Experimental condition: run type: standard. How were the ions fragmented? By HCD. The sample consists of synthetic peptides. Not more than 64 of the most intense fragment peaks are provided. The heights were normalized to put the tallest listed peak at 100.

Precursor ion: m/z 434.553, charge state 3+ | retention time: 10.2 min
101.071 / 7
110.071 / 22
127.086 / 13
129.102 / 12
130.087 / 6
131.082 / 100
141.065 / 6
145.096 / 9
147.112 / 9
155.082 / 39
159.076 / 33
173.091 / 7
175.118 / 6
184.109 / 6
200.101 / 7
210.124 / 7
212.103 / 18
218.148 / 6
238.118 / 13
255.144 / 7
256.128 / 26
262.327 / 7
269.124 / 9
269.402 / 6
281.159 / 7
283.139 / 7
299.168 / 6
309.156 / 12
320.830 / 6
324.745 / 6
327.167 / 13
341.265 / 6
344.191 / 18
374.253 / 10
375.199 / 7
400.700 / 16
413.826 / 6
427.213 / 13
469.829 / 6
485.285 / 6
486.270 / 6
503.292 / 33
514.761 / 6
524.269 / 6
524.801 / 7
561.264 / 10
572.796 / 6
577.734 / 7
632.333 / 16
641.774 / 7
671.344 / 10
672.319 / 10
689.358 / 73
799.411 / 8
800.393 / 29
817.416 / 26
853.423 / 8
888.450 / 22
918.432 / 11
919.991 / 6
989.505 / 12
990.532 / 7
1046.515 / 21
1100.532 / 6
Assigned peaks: y1 at 147.11; y2 at 218.15; y3 at 374.25; y4 at 503.29; y5 at 632.33; y6 at 689.36; y7 at 817.42; y8 at 888.45; y9 at 989.51; y10 at 1046.52; b2 at 159.08; b3 at 256.13; y1-H2O at 129.10; y1-NH3 at 130.09; y4-H2O at 485.29; y4-NH3 at 486.27; y6-H2O at 671.34; y6-NH3 at 672.32; y7-H2O at 799.41; y7-NH3 at 800.39; y7-NH3(2+) at 400.70; y10-H2O(2+) at 514.76; b2-H2O at 141.07; b3-H2O at 238.12; a2 at 131.08; int PG-CO at 127.09; int TA-CO at 145.10; int PG at 155.08; int TA at 173.09; int AQ at 200.10; int APGT at 327.17; imm(Q) at 101.07
Possible identities:
  SAPGTAQGEERAK, 99%
PTMs: none
Formula: C52H88N18O21
Calculated mass: 1300.6371 Da
Bond coverage: 11 of 12